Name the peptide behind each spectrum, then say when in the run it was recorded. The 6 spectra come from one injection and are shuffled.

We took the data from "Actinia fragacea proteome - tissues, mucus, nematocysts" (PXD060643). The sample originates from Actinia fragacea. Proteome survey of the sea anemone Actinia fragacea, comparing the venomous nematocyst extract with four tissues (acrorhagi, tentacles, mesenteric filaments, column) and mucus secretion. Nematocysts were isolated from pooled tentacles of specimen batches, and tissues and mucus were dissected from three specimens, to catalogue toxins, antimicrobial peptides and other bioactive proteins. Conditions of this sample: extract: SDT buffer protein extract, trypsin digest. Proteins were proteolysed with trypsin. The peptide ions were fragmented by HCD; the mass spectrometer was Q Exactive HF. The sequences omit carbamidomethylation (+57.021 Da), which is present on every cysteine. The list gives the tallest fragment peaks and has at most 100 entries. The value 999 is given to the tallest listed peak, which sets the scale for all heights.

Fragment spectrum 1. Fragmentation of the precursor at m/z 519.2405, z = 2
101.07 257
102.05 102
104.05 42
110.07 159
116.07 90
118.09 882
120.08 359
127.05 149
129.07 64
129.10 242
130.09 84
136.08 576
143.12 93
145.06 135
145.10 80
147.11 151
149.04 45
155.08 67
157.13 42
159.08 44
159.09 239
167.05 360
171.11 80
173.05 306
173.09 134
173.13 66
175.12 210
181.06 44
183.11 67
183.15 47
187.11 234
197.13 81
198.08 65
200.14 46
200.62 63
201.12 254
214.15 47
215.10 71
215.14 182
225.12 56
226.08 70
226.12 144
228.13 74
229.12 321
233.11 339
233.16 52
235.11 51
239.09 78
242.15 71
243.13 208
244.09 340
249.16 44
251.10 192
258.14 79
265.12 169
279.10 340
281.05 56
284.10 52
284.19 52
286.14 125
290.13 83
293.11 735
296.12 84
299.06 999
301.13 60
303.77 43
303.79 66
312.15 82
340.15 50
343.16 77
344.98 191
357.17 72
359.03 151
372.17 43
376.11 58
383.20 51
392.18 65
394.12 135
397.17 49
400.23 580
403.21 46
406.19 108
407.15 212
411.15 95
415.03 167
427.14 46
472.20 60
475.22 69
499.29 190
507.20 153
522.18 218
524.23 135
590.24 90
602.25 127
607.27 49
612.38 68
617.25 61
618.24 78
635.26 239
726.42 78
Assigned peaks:
118.09  y(1)
233.11  y(2)
290.13  y(3)
403.21  y(4)
229.12  b(2)
392.18  b(3)
507.20  b(4)
635.26  b(5)
215.10  y(2)-H2O
617.25  b(5)-H2O
618.24  b(5)-NH3
201.12  a(2)
607.27  a(5)
286.14  int(IGD)
357.17  int(DQI)
394.12  int(DYD)
407.15  int(YDQ)
522.18  int(DYDQ)
101.07  immonium Q
136.08  immonium Y
Candidate peptides:
1. IDYDQIGDV (confidence 0.99)
Recorded at 54.1 min

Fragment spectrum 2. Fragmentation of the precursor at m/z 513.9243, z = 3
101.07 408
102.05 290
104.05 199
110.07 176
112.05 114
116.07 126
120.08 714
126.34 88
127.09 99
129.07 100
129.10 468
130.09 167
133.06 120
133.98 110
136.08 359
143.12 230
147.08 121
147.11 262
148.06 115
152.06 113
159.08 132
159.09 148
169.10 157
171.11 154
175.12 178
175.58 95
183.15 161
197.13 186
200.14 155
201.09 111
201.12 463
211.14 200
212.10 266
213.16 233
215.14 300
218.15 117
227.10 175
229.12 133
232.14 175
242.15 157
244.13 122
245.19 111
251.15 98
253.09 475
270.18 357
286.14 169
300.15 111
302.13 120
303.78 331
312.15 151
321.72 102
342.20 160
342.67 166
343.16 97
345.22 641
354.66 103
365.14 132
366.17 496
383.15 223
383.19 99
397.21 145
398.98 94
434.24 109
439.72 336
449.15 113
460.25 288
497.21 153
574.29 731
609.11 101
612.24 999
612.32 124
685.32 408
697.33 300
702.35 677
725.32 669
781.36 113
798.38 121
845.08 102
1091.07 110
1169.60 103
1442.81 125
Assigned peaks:
175.12  y(1)
232.14  y(2)
345.22  y(3)
460.25  y(4)
574.29  y(5)
702.35  y(6)
253.09  b(2)
366.17  b(3)
497.21  b(4)
612.24  b(5)
725.32  b(6)
685.32  y(6)-NH3
342.67  y(6)-H2O²⁺
697.33  a(6)
286.14  int(DLG)
342.20  int(DLL)
343.16  int(NDL)
101.07  immonium Q
104.05  immonium M
110.07  immonium H
Candidate peptides:
1. DHIMDLLQNDLGR (confidence 0.99)
Recorded at 59.7 min

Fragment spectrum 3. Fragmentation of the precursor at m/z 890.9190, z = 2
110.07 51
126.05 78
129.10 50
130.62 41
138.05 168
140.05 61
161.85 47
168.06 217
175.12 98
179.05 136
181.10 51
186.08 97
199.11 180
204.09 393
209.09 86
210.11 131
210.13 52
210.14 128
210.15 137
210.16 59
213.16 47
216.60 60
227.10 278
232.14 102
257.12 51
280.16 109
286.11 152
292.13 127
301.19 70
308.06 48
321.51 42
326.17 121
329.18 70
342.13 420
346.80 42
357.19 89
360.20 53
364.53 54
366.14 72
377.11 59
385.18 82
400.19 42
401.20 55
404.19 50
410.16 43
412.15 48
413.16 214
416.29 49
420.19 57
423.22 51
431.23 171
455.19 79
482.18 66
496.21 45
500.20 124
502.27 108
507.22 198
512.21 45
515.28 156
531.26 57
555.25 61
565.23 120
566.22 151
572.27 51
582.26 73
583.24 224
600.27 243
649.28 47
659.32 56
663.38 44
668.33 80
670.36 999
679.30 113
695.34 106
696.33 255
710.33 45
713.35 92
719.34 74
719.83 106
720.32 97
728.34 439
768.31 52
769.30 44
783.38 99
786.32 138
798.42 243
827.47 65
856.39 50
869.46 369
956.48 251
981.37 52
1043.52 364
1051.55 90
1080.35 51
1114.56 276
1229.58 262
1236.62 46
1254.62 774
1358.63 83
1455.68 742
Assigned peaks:
175.12  y(1)
232.14  y(2)
360.20  y(3)
431.23  y(4)
502.27  y(5)
670.36  y(7)
798.42  y(8)
869.46  y(9)
956.48  y(10)
1043.52  y(11)
1114.56  y(12)
1229.58  y(13)
1358.63  y(14)
1455.68  y(15)
728.34  y(15)²⁺
227.10  b(2)
326.17  b(3)
423.22  b(4)
719.34  y(15)-H2O²⁺
719.83  y(15)-NH3²⁺
209.09  b(2)-H2O
649.28  b(6)-H2O
720.32  b(7)-H2O
199.11  a(2)
257.12  int(AQG)
342.13  int(PED)
413.16  int(PEDA)
500.20  int(PEDAS)
Candidate peptides:
1. EPVPEDASSAQPAAAQGR (confidence 0.99)
Recorded at 23.2 min

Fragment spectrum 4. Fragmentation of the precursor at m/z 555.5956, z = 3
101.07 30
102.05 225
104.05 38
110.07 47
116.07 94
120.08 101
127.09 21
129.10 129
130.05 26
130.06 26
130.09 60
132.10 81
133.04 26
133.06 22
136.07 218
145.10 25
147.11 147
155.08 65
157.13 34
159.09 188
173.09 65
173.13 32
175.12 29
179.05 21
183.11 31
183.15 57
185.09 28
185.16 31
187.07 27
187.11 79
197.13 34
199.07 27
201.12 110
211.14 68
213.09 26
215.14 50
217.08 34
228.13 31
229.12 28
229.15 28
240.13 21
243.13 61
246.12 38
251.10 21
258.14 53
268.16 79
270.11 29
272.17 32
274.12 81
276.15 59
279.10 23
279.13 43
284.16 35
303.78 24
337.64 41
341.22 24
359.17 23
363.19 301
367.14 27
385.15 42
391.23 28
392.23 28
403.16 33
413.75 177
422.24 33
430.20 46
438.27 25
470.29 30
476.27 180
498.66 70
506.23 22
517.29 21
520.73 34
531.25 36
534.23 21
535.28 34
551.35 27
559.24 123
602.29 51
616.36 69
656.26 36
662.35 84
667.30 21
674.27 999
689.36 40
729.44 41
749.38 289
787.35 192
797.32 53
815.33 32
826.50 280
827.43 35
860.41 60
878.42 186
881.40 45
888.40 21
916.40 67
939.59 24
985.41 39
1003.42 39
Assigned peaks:
147.11  y(1)
276.15  y(2)
363.19  y(3)
476.27  y(4)
662.35  y(5)
749.38  y(6)
878.42  y(7)
359.17  b(3)
430.20  b(4)
559.24  b(5)
674.27  b(6)
337.64  b(6)²⁺
787.35  b(7)
916.40  b(8)
1003.42  b(9)
129.10  y(1)-H2O
130.09  y(1)-NH3
258.14  y(2)-H2O
173.09  y(3)-H2O²⁺
860.41  y(7)-H2O
656.26  b(6)-H2O
985.41  b(9)-H2O
531.25  a(5)
888.40  a(8)
173.13  int(IS-CO)
183.11  int(IS-H2O)
187.07  int(DA)
199.07  int(ES-H2O)
201.12  int(IS)
215.14  int(IE-CO)
217.08  int(ES)
229.12  int(DI)
243.13  int(IE)
246.12  int(SW-CO)
274.12  int(SW)
385.15  int(ESW-H2O)
403.16  int(ESW)
102.05  immonium E
159.09  immonium W
Candidate peptides:
1. SRDAEDIESWISEK (confidence 0.99)
Recorded at 48.7 min

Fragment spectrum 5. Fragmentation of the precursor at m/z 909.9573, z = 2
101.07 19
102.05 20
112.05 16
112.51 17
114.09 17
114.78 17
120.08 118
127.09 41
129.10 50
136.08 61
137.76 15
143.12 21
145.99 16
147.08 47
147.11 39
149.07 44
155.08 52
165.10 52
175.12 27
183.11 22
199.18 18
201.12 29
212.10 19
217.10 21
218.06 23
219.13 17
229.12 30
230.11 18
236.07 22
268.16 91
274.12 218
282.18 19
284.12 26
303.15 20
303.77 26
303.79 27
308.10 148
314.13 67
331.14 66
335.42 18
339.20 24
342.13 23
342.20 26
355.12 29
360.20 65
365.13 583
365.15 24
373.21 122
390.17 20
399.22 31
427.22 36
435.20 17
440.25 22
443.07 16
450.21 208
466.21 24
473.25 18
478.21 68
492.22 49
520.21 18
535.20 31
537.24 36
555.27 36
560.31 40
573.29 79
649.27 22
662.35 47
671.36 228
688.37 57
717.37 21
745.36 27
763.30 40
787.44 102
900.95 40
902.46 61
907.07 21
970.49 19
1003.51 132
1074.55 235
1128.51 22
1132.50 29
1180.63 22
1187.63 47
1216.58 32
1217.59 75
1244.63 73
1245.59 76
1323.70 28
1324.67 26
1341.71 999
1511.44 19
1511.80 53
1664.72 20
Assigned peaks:
175.12  y(1)
360.20  y(3)
560.31  y(5)
688.37  y(6)
787.44  y(7)
902.46  y(8)
1003.51  y(9)
1074.55  y(10)
1187.63  y(11)
1341.71  y(13)
671.36  y(13)²⁺
1511.80  y(15)
308.10  b(2)
365.13  b(3)
478.21  b(4)
745.36  b(7)
1323.70  y(13)-H2O
1324.67  y(13)-NH3
662.35  y(13)-H2O²⁺
450.21  a(4)
717.37  a(7)
900.95  p-H2O²⁺
127.09  int(PG-CO)
155.08  int(PG)
183.11  int(TV-H2O)
201.12  int(TV)
212.10  int(QT-H2O)
218.06  int(CG)
230.11  int(QT)
268.16  int(GLP)
331.14  int(CGL)
339.20  int(PGLA)
440.25  int(PGLAT)
555.27  int(PGLATD)
101.07  immonium Q
120.08  immonium F
Candidate peptides:
1. FCGLPGLATDVQTVANR (confidence 0.99)
Recorded at 60.6 min

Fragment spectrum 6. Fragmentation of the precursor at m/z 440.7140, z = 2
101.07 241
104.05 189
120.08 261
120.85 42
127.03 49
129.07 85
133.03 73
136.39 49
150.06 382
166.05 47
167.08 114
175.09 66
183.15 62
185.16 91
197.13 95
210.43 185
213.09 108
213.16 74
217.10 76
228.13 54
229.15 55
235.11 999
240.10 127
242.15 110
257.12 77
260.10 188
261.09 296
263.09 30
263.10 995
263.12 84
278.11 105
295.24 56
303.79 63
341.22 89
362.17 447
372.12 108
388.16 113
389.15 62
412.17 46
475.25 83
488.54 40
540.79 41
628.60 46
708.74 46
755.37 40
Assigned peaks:
150.06  y(1)
278.11  y(2)
263.10  b(2)
362.17  b(3)
475.25  b(4)
260.10  y(2)-H2O
261.09  y(2)-NH3
388.16  y(3)-H2O
389.15  y(3)-NH3
235.11  a(2)
185.16  int(VI-CO)
213.16  int(VI)
242.15  int(IQ)
257.12  int(QQ)
341.22  int(VIQ)
101.07  immonium Q
104.05  immonium M
120.08  immonium F
Candidate peptides:
1. DFVIQQM (confidence 0.98)
Recorded at 60.9 min